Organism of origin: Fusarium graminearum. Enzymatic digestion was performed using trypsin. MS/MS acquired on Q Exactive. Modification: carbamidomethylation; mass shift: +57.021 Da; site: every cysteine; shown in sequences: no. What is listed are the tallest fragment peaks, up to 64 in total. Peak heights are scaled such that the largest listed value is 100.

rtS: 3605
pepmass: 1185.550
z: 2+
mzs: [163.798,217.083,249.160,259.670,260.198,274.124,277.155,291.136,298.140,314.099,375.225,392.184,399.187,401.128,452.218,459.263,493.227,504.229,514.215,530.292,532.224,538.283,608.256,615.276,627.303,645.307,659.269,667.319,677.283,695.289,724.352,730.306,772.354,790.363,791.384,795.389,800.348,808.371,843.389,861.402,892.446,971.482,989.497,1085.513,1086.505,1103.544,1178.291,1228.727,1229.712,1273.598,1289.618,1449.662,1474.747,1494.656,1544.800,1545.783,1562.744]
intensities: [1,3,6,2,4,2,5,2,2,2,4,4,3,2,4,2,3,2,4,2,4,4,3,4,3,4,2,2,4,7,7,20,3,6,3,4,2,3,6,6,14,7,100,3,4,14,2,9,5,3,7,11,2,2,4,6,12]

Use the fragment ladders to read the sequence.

A neutral mass of 2369.085 Da follows from the precursor at m/z 1185.550 with charge 2+.

y ladder as read from the C-terminus, with water plus a proton (19.018) as the base:
y2 260.198: +241.180 = a mass that would fit K + L/I
y3 375.225: +115.027 = D
y4 538.283: +163.058 = Y
y5 667.319: +129.036 = E
y6 724.352: +57.033 = G
y7 795.389: +71.037 = A
y8 892.446: +97.057 = P
y9 989.497: +97.051 = P
y10 1103.544: +114.047 = N
y11 1289.618: +186.074 = W
y12 1449.662: +160.044 = C(+57.02)
y13 1562.744: +113.082 = L/I
From the last y ion to the whole peptide (MH+): 807.35 = residues left unassigned

b ladder, starting at 1.007 for a proton, read from the N-terminus:
b2 277.155: +276.148 = a mass that would fit L/I + Y
b3 392.184: +115.029 = D
b4 493.227: +101.043 = T
b5 608.256: +115.029 = D
b6 695.289: +87.033 = S
b7 808.371: +113.082 = L/I

Reading, N- to C-terminus: (276.148 Da)DTDSLLCWNPPAGEYD(241.180 Da) (unresolved stretches are given as masses). Read L as L or I.

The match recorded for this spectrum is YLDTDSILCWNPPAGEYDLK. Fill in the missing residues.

276.148: YL, 276.147 by calculation
241.180: LK, 241.179 by calculation
The whole peptide comes to 2369.089 Da, against 2369.085 measured.

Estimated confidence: confident
Explained peaks: {"internal DT": 217.08, "a2": 249.16, "y2": 260.20, "internal LC": 274.12, "b2": 277.16, "y3": 375.23, "b3": 392.18, "internal PPAGE": 452.22, "b4": 493.23, "y4": 538.28, "b5": 608.26, "internal PPAGEY": 615.28, "y11++": 645.31, "y5": 667.32, "b6-H2O": 677.28, "b6": 695.29, "y6": 724.35, "b7-H2O": 790.36, "y7": 795.39, "b7": 808.37, "y8": 892.45, "y9-H2O": 971.48, "y9": 989.50, "y10-H2O": 1085.51, "y10-NH3": 1086.51, "y10": 1103.54, "y11": 1289.62, "y12": 1449.66, "y13": 1562.74}